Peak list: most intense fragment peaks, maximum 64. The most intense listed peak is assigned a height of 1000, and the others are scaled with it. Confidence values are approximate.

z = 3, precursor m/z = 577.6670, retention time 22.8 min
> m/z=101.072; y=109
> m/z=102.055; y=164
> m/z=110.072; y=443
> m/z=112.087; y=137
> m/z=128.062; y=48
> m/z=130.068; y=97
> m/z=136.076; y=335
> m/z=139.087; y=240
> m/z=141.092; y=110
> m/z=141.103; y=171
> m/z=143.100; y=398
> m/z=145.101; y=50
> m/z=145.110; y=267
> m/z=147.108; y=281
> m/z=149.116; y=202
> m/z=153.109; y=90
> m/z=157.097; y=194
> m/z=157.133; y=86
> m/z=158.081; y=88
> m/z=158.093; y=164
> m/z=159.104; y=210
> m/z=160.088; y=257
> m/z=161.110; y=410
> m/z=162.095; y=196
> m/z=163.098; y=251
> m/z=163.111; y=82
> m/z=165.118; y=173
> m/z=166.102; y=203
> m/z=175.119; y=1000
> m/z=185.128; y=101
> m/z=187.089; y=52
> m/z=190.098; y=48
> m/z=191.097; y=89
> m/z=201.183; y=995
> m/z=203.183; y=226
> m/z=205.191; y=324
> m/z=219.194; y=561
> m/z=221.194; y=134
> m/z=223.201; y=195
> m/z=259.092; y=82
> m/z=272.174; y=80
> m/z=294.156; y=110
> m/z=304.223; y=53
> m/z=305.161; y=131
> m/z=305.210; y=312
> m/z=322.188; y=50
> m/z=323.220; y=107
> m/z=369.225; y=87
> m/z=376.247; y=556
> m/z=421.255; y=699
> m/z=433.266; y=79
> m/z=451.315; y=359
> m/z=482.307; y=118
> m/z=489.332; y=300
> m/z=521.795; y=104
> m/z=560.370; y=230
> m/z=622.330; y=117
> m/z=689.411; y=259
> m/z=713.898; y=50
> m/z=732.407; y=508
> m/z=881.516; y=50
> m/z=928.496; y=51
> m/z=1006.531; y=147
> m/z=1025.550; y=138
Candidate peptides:
  (itraq8)-ALAEPGRPVDVFR [99%]
Modifications: an iTRAQ 8-plex tag on the N-terminus; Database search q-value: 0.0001; Neutral mass: 1729.979 Da; Residues whose order the peaks leave open: P5-R7, P8-D10
Annotation:
175.119 → y1
322.188 → y2
421.255 → y3
732.407 → y6
521.795 → y9²⁺
376.247 → b1
489.332 → b2
560.370 → b3
689.411 → b4
158.093 → y1-NH3
305.161 → y2-NH3
928.496 → y8-NH3
1025.550 → y9-NH3
622.330 → int PGRPVD
102.055 → imm. E
112.087 → imm. R-NH3
305.210 → whole tag

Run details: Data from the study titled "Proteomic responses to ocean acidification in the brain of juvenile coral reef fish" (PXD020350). The analysed material came from Acanthochromis polyacanthus. Recorded for this sample: material: whole brain; time: juvenile, 5 weeks old; extract: protein, tryptic peptides, SCX fractionated; mixed channels: control and elevated CO2 (short-term, long-term, inter-generational) for sensitive and tolerant parental phenotypes. Enzyme used for proteolysis: trypsin. Mass spectrometer used: Q Exactive HF.